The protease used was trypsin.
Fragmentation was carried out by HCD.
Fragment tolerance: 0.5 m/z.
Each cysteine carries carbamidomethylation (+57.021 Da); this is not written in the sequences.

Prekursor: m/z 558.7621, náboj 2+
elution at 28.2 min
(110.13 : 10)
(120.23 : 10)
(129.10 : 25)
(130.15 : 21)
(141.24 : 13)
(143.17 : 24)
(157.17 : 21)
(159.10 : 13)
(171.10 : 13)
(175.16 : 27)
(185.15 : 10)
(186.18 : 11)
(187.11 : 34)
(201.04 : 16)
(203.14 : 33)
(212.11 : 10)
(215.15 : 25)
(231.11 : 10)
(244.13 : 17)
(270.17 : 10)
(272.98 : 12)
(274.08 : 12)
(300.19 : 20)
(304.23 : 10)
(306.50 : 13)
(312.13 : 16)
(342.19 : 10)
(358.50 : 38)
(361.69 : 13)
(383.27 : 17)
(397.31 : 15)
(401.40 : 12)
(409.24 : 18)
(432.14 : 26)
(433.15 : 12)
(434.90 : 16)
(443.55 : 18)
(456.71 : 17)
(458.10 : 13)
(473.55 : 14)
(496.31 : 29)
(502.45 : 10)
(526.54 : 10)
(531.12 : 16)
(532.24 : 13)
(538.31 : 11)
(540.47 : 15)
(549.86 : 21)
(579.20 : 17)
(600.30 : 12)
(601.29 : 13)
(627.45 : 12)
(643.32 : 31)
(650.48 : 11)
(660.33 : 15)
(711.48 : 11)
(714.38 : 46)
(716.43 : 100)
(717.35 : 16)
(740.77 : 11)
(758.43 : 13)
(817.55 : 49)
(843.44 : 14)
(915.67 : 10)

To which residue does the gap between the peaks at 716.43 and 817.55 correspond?
With a residue mass of 101.05, threonine (T) matches the gap of 101.12.

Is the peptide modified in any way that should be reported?
The answer is no.

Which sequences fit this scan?
* GELTPEGEER	firm, 99%

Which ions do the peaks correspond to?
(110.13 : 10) ?
(120.23 : 10) ?
(129.10 : 25) ?
(130.15 : 21) ?
(141.24 : 13) ?
(143.17 : 24) ?
(157.17 : 21) y1-H2O
(159.10 : 13) a2
(171.10 : 13) ?
(175.16 : 27) y1
(185.15 : 10) ?
(186.18 : 11) ?
(187.11 : 34) b2
(201.04 : 16) ?
(203.14 : 33) ?
(212.11 : 10) ?
(215.15 : 25) ?
(231.11 : 10) ?
(244.13 : 17) ?
(270.17 : 10) ?
(272.98 : 12) ?
(274.08 : 12) ?
(300.19 : 20) b3
(304.23 : 10) y2
(306.50 : 13) ?
(312.13 : 16) ?
(342.19 : 10) ?
(358.50 : 38) y6(2+)
(361.69 : 13) ?
(383.27 : 17) b4-H2O
(397.31 : 15) ?
(401.40 : 12) ?
(409.24 : 18) y7(2+)
(432.14 : 26) ?
(433.15 : 12) ?
(434.90 : 16) ?
(443.55 : 18) ?
(456.71 : 17) ?
(458.10 : 13) ?
(473.55 : 14) ?
(496.31 : 29) ?
(502.45 : 10) ?
(526.54 : 10) ?
(531.12 : 16) ?
(532.24 : 13) ?
(538.31 : 11) ?
(540.47 : 15) ?
(549.86 : 21) prec-H2O(2+)
(579.20 : 17) ?
(600.30 : 12) ?
(601.29 : 13) y5-H2O
(627.45 : 12) ?
(643.32 : 31) ?
(650.48 : 11) ?
(660.33 : 15) ?
(711.48 : 11) ?
(714.38 : 46) ?
(716.43 : 100) y6
(717.35 : 16) y6 M+1
(740.77 : 11) ?
(758.43 : 13) ?
(817.55 : 49) y7
(843.44 : 14) ?
(915.67 : 10) ?